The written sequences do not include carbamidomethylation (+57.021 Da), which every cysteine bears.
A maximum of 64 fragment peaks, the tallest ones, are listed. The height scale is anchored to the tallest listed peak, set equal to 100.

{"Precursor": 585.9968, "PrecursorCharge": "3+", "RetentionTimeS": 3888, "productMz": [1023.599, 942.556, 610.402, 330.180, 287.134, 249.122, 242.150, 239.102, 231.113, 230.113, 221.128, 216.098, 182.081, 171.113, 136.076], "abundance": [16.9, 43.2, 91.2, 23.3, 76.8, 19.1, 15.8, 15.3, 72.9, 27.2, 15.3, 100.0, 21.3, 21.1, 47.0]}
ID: SQAVALYGDAAVPLKPR
Estimated probability: 0.90
Theoretical neutral mass: 1754.9679 Da
Mass error: +0.4 ppm
Cleavages seen: 4 of 16
Order taken from the database: S1-Q2, V4-Y7, G8-V12, P13-R17
Interpreted peaks:
immonium Y: 136.08
AV internal: 171.11
b2: 216.10
AVA internal: 242.15
b3: 287.13
y5: 610.40
y10: 1023.60

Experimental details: The sample was taken from Microbacterium sp. Experimental condition: strain: Viu2A. Proteolytic enzyme: trypsin. Instrument = Q Exactive HF.